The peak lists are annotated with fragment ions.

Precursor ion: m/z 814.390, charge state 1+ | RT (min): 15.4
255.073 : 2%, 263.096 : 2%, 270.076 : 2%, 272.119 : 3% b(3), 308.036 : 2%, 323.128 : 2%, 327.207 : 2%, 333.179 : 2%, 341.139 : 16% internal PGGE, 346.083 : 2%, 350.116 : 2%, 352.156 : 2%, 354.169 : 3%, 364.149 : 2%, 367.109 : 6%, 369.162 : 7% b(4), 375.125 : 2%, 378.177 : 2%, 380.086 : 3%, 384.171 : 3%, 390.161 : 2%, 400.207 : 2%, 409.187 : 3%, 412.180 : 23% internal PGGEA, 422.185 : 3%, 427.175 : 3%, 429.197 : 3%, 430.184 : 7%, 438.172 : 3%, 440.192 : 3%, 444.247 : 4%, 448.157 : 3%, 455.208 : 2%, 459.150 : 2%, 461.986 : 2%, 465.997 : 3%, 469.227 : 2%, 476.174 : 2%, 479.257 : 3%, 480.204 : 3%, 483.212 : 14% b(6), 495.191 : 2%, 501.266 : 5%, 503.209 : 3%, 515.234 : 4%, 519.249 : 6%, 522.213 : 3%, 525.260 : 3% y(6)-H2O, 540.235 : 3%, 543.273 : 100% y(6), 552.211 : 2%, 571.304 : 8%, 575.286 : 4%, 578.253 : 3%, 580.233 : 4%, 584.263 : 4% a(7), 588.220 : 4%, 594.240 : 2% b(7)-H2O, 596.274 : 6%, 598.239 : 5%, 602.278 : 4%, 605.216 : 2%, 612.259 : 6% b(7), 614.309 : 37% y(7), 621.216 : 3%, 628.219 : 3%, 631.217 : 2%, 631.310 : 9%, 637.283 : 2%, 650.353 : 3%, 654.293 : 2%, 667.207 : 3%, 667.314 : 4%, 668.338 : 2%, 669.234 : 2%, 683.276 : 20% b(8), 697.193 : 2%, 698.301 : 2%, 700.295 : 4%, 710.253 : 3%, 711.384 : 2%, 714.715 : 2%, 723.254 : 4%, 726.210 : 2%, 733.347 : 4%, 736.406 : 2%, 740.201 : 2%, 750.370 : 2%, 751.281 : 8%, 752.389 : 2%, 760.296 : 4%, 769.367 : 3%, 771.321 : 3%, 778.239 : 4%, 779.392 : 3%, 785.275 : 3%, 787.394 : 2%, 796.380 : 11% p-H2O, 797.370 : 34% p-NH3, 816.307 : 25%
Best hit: AEAPGGEAL (confidence 98%)
Modified residues: none
Bonds covered: 6 of 8
Species: Homo sapiens
Neutral mass: 813.383 Da
Order taken from the database: A1-E2

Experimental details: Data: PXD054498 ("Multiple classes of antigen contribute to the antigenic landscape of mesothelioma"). Sample organism: Homo sapiens. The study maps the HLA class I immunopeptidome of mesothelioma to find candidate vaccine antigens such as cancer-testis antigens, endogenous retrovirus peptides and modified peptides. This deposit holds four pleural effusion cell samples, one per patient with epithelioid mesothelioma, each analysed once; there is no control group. Sample details: material: pleural effusion cells; clinical group: epithelioid malignant pleural mesothelioma; extract: HLA class I peptides (W6/32 immunoprecipitation). No protease digestion was performed before the peptides were measured. Instrument | Bruker Daltonics timsTOF series.